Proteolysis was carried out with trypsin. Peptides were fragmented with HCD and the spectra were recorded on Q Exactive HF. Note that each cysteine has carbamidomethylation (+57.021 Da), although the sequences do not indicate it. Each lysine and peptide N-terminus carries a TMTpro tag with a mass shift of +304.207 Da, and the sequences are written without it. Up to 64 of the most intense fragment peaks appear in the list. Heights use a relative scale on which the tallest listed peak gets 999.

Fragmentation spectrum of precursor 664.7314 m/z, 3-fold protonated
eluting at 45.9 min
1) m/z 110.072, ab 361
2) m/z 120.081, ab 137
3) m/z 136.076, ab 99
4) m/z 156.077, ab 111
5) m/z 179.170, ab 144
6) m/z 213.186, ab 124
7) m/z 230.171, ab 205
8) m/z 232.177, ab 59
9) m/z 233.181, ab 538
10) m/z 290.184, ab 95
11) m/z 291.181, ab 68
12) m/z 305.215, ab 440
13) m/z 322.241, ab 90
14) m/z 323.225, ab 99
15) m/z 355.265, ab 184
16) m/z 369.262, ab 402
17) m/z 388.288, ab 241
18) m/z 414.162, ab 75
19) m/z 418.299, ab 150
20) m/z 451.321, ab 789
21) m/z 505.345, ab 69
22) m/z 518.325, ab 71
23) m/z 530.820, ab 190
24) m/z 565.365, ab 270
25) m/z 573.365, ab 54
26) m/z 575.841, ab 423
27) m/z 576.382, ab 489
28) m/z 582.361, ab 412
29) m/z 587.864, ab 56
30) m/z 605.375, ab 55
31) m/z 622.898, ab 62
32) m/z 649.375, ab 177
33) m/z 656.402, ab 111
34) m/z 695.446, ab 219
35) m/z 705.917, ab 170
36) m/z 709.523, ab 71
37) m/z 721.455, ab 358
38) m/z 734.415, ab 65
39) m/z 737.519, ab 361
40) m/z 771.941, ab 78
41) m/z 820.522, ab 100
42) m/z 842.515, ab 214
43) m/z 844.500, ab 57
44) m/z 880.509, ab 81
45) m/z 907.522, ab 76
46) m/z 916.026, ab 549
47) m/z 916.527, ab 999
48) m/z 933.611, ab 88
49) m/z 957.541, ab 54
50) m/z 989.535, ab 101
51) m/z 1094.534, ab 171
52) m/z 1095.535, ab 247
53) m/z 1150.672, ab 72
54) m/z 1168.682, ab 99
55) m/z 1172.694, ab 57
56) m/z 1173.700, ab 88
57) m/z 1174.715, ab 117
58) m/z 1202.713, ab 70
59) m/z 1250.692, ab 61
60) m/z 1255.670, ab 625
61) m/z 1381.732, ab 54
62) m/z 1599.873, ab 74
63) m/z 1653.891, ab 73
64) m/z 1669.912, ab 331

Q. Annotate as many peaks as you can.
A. y1 at 451.321, y2 at 582.361, y3 at 695.446, y4 at 842.515, y5 at 957.541, y9 at 1255.670, b1 at 737.519, b1++ at 369.262, b5++ at 518.325, b6 at 1150.672, b6++ at 575.841, b7++ at 649.375, b8++ at 705.917, a1 at 709.523, internal-PGGSD at 414.162, imm. F at 120.081, cleaved tag at 305.215

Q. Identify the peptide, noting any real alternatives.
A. KPGGSDFLMK
How sure: 99%
Could also be: none

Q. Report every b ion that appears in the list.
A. b1, b5, b6, b7 and b8.

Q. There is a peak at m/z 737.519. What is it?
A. The peak at m/z 737.519 comes from b1, that is, the first residue (K), charge 1+.